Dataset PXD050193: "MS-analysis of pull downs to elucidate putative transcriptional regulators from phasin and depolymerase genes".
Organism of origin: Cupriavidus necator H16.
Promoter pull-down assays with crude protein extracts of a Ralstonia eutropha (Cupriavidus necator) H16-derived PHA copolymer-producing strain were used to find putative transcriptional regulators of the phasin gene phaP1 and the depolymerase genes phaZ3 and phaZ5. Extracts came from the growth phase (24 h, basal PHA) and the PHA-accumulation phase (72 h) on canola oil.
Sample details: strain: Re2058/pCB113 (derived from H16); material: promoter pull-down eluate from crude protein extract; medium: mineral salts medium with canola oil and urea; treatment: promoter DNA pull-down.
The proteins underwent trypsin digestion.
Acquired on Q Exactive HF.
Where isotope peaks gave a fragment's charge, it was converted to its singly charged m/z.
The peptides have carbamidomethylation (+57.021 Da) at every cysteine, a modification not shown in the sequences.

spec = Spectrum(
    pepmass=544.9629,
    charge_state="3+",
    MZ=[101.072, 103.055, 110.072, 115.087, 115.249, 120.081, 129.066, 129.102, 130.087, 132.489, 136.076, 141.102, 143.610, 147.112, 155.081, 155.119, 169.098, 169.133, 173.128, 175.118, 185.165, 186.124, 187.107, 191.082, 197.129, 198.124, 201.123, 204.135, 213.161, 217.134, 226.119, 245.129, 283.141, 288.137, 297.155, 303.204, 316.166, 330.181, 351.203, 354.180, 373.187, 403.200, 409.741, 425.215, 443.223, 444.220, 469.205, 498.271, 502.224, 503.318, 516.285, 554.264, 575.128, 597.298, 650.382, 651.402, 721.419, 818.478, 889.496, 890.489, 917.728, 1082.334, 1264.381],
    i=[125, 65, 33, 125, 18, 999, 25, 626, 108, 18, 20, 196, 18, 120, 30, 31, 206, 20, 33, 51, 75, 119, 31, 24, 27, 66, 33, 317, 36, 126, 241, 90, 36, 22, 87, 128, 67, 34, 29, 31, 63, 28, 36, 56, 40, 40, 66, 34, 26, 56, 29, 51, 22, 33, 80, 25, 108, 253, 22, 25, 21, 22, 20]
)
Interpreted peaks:
ion	m/z
y1	147.112
y2	204.135
y3	303.204
y5	503.318
y6	650.382
y7	721.419
y8	818.478
y8++	409.741
b2	245.129
b3	373.187
b4	444.220
y1-H2O	129.102
y1-NH3	130.087
y2-H2O	186.124
y2-NH3	187.107
a2	217.134
int AG	129.066
int AP-CO	141.102
int AP	169.098
int SL-CO	173.128
int LV-CO	185.165
int PQ-CO	198.124
int SL	201.123
int LV	213.161
int PQ	226.119
int PQA	297.155
int PAF	316.166
int PAFS	403.200
int PQAGD	469.205
int PQAGDK	597.298
imm. Q	101.072
imm. F	120.081
Match: FPQAGDKAPAFSLVGK, 99%
Modified residues: none
Monoisotopic mass: 1631.8671 Da
Precursor error: -0.2 ppm
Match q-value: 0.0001
Organism: Cupriavidus necator
Neutral mass: 1631.867 Da
Order not fixed by the main ion series: F1-P2, G5-A8, S12-L13